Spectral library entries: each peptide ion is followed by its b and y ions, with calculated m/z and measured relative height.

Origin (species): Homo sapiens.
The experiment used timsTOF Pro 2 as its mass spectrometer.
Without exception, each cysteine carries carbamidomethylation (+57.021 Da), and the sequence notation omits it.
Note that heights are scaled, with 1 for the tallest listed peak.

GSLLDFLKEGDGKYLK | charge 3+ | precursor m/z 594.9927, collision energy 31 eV
#1 258.145,0.116 [b3]
#2 437.755,0.242 [b8++]
#3 502.277,1.000 [b9++]
#4 575.827,0.568 [y10++]
#5 633.324,0.842 [b6]
#6 746.408,0.526 [b7]
#7 874.503,0.211 [b8]
#8 909.468,0.421 [y8]
#9 1003.546,0.116 [b9]

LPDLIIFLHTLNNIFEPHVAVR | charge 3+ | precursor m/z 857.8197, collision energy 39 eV
#1 211.144,0.778 [b2]
#2 326.171,0.753 [b3]
#3 339.706,0.839 [y6++]
#4 345.224,0.271 [y3]
#5 439.255,0.729 [b4]
#6 444.293,0.173 [y4]
#7 552.339,0.333 [b5]
#8 581.352,0.296 [y5]
#9 582.345,0.778 [b10++]
#10 591.325,0.148 [y10++]
#11 665.423,0.173 [b6]
#12 678.405,0.951 [y6]
#13 695.908,0.457 [b12++]
#14 752.930,0.247 [b13++]
#15 755.412,0.519 [y13++]
#16 807.447,0.580 [y7]
#17 809.472,0.271 [b14++]
#18 812.492,0.629 [b7]
#19 823.942,0.729 [y14++]
#20 880.484,0.420 [y15++]
#21 925.576,0.123 [b8]
#22 954.018,0.519 [y16++]
#23 954.516,0.309 [y8]
#24 1010.560,0.271 [y17++]
#25 1062.635,0.481 [b9]
#26 1067.102,0.506 [y18++]
#27 1067.600,1.000 [y9]
#28 1163.682,0.148 [b10]
#29 1181.157,0.605 [y20++]
#30 1181.643,0.148 [y10]
#31 1295.686,0.271 [y11]
#32 1408.770,0.296 [y12]
#33 1504.852,0.309 [b13]
#34 1509.817,0.123 [y13]
#35 1617.936,0.481 [b14]

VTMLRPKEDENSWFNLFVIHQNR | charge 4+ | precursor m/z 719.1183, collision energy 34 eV
#1 332.164,0.311 [b3]
#2 383.720,0.556 [y6++]
#3 417.220,0.933 [y3]
#4 445.248,0.755 [b4]
#5 457.254,0.144 [y7++]
#6 535.787,0.267 [b9++]
#7 554.279,0.900 [y4]
#8 570.817,0.422 [y9++]
#9 601.349,0.278 [b5]
#10 644.352,0.656 [y10++]
#11 657.330,0.111 [b11++]
#12 667.363,0.600 [y5]
#13 700.846,0.867 [b12++]
#14 766.432,1.000 [y6]
#15 780.907,0.400 [y12++]
#16 793.885,0.289 [b13++]
#17 826.497,0.444 [b7]
#18 867.419,0.322 [b14++]
#19 913.500,0.522 [y7]
#20 924.441,0.700 [b15++]
#21 955.539,0.111 [b8]
#22 980.983,0.311 [b16++]
#23 1026.584,0.367 [y8]
#24 1054.517,0.333 [b17++]
#25 1070.566,0.233 [b9]
#26 1104.051,0.111 [b18++]
#27 1140.627,0.522 [y9]

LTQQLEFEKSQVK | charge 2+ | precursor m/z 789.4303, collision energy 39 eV
#1 471.256,0.900 [b4]
#2 584.340,0.480 [b5]
#3 589.367,1.000 [y5]
#4 713.383,0.220 [b6]
#5 718.409,0.220 [y6]
#6 860.451,0.480 [b7]
#7 865.478,0.440 [y7]
#8 994.520,0.200 [y8]
#9 1107.604,0.680 [y9]
#10 1235.663,0.500 [y10]
#11 1332.679,0.240 [b11]

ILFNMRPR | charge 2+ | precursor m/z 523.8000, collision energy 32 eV
#1 272.172,1.000 [y2]
#2 374.244,0.632 [b3]
#3 428.273,0.644 [y3]
#4 559.313,0.816 [y4]
#5 673.356,0.356 [y5]
#6 775.428,0.414 [b6]
#7 820.425,0.126 [y6]
#8 933.509,0.299 [y7]